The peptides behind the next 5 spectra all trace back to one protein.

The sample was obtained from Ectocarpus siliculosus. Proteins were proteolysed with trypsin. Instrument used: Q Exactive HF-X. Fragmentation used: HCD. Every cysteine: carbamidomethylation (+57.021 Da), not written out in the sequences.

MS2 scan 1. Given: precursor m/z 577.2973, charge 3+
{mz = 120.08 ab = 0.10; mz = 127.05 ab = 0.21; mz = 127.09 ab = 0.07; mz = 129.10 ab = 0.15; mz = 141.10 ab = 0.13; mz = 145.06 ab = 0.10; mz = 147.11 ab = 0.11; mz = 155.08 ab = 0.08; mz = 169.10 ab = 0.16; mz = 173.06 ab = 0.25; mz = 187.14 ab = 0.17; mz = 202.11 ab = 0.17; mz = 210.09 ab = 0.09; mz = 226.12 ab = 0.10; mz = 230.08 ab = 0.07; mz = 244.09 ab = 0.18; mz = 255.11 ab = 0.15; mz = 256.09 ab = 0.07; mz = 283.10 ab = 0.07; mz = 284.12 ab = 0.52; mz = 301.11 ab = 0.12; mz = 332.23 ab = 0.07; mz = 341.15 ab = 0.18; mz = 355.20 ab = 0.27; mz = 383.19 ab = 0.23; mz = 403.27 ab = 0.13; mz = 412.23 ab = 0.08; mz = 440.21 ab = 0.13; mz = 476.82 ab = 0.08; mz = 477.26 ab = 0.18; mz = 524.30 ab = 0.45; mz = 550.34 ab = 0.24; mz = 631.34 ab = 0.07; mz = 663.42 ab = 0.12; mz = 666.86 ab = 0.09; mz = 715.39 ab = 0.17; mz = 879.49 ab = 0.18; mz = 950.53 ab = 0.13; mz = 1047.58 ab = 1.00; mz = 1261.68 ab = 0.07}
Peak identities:
ion	m/z
y1	147.11
y3	332.23
y4	403.27
y5	550.34
y6	663.42
y8	879.49
y9	950.53
y10	1047.58
y10++	524.30
y12	1261.68
y12++	631.34
y13++	666.86
y14++	715.39
b2	173.06
b3	244.09
b4	301.11
y1-H2O	129.10
b4-H2O	283.10
a2	145.06
int(GP-CO)	127.09
int(PA-CO)	141.10
int(GP)	155.08
int(PA)	169.10
int(AGP)	226.12
int(PAD)	284.12
int(DAGP)	341.15
int(VPAS)	355.20
int(PADV)	383.19
immonium F	120.08
Hits:
1. GDAGPADVPASEIFAGKK (99%)

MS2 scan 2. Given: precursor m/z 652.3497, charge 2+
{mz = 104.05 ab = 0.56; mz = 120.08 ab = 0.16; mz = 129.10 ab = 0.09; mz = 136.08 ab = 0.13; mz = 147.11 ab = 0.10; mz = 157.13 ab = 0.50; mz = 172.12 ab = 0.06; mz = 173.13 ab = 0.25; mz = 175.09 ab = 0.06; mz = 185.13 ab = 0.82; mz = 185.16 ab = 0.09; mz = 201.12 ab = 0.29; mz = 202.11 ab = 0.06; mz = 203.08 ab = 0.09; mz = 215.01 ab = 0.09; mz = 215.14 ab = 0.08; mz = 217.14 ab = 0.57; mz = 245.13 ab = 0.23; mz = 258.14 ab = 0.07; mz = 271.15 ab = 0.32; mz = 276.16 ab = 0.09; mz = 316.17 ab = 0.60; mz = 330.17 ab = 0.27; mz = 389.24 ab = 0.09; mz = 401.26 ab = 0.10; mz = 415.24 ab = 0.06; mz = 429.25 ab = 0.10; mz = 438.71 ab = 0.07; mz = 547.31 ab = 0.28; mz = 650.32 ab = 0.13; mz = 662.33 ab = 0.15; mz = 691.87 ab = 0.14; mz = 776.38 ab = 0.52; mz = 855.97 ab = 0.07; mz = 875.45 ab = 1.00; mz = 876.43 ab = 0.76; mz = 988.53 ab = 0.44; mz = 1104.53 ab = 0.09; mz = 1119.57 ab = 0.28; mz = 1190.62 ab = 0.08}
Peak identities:
ion	m/z
y1	147.11
y2	276.16
y3	389.24
y5	547.31
y6	662.33
y7	776.38
y8	875.45
y9	988.53
y10	1119.57
y11	1190.62
b2	185.13
b3	316.17
b4	429.25
y1-H2O	129.10
y2-H2O	258.14
a2	157.13
a4	401.26
int(AM-CO)	175.09
int(AM)	203.08
int(TI)	215.14
int(MI-CO)	217.14
int(MI)	245.13
int(AMIV)	415.24
immonium M	104.05
Hits:
1. LAMIVNDGTIEK (99%)

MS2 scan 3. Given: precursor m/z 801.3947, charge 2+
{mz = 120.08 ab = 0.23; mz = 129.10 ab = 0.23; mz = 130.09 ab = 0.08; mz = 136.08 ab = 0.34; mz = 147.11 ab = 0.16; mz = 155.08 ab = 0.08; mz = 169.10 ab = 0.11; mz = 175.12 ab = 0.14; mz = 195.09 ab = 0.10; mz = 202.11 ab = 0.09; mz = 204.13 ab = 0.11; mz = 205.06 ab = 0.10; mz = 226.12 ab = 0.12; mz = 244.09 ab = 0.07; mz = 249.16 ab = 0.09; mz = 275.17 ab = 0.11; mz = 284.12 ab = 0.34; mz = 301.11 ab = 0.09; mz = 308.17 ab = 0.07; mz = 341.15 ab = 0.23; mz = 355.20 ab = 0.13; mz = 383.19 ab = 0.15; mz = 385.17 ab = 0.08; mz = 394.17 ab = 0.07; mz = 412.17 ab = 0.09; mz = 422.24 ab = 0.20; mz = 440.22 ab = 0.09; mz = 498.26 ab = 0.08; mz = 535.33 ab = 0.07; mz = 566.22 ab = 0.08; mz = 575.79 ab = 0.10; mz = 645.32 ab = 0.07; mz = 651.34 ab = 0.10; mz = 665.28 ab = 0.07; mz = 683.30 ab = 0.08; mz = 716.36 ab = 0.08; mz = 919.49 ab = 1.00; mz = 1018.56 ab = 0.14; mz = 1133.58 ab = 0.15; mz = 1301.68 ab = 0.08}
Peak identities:
ion	m/z
y1	147.11
y2	204.13
y3	275.17
y4	422.24
y5	535.33
y9	919.49
y10	1018.56
y11	1133.58
y13	1301.68
y13++	651.34
b3	244.09
b4	301.11
b8	683.30
y1-H2O	129.10
y1-NH3	130.09
b7-H2O	566.22
b8-H2O	665.28
int(GP)	155.08
int(PA)	169.10
int(AGP)	226.12
int(PAD)	284.12
int(DAGP)	341.15
int(VPAS)	355.20
int(PADV)	383.19
int(PASE)	385.17
int(PASEI)	498.26
int(PASEIF)	645.32
immonium F	120.08
Hits:
1. GDAGPADVPASEIFAGK (99%)

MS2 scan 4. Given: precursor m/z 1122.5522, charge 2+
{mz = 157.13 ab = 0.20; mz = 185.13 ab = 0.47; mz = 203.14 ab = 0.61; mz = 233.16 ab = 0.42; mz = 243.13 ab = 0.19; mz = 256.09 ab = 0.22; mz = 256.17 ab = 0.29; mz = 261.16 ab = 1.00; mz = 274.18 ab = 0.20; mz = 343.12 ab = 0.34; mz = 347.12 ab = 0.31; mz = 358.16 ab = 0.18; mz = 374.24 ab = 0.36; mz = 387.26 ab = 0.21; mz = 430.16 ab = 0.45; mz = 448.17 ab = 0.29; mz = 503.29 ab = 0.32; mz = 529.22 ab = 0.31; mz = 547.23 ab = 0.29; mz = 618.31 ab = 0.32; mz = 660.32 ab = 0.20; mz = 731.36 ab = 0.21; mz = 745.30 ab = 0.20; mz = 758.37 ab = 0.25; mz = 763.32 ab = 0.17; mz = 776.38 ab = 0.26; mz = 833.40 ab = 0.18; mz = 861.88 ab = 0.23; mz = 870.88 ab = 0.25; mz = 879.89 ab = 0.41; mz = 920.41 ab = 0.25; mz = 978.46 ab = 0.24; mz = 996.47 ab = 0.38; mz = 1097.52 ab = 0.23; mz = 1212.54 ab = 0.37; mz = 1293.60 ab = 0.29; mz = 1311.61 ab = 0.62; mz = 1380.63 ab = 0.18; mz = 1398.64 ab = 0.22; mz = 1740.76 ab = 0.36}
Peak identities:
ion	m/z
y2	203.14
y3	274.18
y4	387.26
b2	261.16
b3	374.24
b4	503.29
b5	618.31
b7	776.38
b8	833.40
b9	996.47
b10	1097.52
b11	1212.54
b12	1311.61
b13	1398.64
y2-H2O	185.13
y3-H2O	256.17
b7-H2O	758.37
b9-H2O	978.46
b12-H2O	1293.60
b13-H2O	1380.63
b17-H2O	1740.76
a2	233.16
int(LE)	243.13
int(SSGD)	347.12
int(LED)	358.16
Hits:
1. LFLEDGTGYTDVSSGDTVLAAL (99%)

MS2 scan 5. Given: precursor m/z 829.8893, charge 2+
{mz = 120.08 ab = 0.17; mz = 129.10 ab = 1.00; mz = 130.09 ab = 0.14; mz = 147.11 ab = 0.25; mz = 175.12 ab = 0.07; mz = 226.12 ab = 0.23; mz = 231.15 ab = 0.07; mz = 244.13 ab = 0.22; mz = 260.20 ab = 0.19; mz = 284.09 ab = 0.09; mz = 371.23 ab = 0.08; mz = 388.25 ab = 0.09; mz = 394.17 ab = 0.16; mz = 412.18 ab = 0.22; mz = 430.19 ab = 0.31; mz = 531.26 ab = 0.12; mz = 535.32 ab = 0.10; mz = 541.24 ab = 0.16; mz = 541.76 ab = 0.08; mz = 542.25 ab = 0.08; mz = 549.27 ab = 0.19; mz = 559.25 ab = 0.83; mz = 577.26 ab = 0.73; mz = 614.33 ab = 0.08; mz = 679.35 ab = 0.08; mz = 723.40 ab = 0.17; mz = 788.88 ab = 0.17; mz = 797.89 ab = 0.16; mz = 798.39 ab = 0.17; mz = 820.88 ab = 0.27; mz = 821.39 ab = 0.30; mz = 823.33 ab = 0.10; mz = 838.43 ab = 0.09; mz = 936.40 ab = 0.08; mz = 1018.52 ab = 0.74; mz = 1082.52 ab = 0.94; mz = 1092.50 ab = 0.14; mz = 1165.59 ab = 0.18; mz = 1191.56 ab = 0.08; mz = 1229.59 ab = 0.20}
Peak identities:
ion	m/z
y1	147.11
y2	260.20
y3	388.25
y4	535.32
y6	723.40
y7	838.43
y9	1082.52
y9++	541.76
y10	1229.59
y11++	679.35
b4	430.19
b5	577.26
y1-H2O	129.10
y1-NH3	130.09
y3-NH3	371.23
y9-CH4SO	1018.52
y10-CH4SO	1165.59
b3-H2O	284.09
b4-H2O	412.18
b5-H2O	559.25
a5	549.27
precursor-CH4SO++	797.89
precursor-H2O++	820.88
int(DK)	244.13
immonium F	120.08
precursor-CH4SO++ M+1	798.39
precursor-H2O++ M+1	821.39
Hits:
1. EGDKFPM(+15.99)DSTFQIK (99%)

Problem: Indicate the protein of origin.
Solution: Peroxyredoxin (PRX5, D8LG20).

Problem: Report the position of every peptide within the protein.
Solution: EGDKFPMDSTFQIK (49-62), GDAGPADVPASEIFAGK (63-79), GDAGPADVPASEIFAGKK (63-80), LAMIVNDGTIEK (172-183), LFLEDGTGYTDVSSGDTVLAAL (184-205).

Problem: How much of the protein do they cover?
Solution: Residues covered: 66; residues in the protein: 205; coverage: 32%.